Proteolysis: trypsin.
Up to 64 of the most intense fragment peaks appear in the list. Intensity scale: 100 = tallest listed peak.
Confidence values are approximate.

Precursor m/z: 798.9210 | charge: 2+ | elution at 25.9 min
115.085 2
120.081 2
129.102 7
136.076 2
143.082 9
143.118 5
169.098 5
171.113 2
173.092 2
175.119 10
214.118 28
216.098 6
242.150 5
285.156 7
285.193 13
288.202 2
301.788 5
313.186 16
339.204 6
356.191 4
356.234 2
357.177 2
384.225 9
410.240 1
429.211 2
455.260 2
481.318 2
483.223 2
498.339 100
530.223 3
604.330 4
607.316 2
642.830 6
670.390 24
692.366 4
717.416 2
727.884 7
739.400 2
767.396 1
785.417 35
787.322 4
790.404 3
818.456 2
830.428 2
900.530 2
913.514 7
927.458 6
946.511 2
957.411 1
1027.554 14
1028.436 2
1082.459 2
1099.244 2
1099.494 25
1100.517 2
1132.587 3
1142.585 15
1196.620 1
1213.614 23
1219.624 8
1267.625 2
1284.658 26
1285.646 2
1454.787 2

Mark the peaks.
498.339 = y4 | 785.417 = y7 | 214.118 = b3 | 1284.658 = y12 | 1099.494 = b12 | 670.390 = y6 | 1213.614 = y11 | 313.186 = b4 | 1142.585 = y10 | 1027.554 = y9 | 285.193 = a4 | 175.119 = y1 | 143.082 = b2 | 384.225 = b5 | 913.514 = y8 | 727.884 = y14++ | 927.458 = b10 | 642.830 = y12++ | 143.118 = internal-AV-CO | 242.150 = internal-AAV | 692.366 = y13++ | 790.404 = prec-NH3++ | 1267.625 = y12-NH3 | 455.260 = b6 | 607.316 = y11++ | 481.318 = y4-NH3 | 171.113 = internal-AV | 288.202 = y2 | 115.085 = a2 | 1082.459 = b12-NH3 | 429.211 = internal-ADNK | 357.177 = internal-VAAD | 767.396 = y7-H2O

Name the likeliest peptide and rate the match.
AAAVAADNKN[Deamidated]GDPILR (99%)

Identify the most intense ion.
m/z: 498.339 | Ion: y4 | Description: the last 4 residues (PILR), charge 1+